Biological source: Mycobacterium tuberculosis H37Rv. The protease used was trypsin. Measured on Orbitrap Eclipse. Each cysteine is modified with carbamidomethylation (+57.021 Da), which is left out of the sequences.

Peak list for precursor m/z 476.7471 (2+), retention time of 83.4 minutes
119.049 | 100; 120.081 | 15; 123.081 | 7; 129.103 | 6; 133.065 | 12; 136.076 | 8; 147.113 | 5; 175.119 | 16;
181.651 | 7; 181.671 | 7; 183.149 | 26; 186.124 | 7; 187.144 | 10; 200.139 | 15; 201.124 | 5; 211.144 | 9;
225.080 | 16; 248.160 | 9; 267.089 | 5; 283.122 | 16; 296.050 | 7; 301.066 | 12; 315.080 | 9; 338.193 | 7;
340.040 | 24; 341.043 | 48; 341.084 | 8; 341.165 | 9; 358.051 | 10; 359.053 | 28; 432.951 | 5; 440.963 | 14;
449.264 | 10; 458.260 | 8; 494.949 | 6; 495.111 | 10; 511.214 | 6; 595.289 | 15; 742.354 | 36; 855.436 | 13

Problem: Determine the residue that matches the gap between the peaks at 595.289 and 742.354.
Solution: The spacing comes out at 147.065. That corresponds to phenylalanine (F), residue mass 147.068.

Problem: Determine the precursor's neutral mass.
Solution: First m/z − 1.00728, then × 2: 951.480 Da.

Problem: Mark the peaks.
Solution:
* 175.12 = y1 +R
* 595.29 = y5
* 742.35 = y6 +F
* 855.44 = y7 +L
* 211.14 = b2 +PL
* 183.15 = a2
* 120.08 = F immonium

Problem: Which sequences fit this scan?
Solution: PLFSFEGR (0.99)

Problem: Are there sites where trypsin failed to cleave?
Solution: Missed sites: 0.

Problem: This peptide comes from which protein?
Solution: Possible siderophore-binding protein (Rv3525c, I6YCB9), residues 2 to 9.

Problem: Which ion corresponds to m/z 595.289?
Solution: m/z 595.289 is due to y5, that is, the last 5 residues (SFEGR), charge 1+.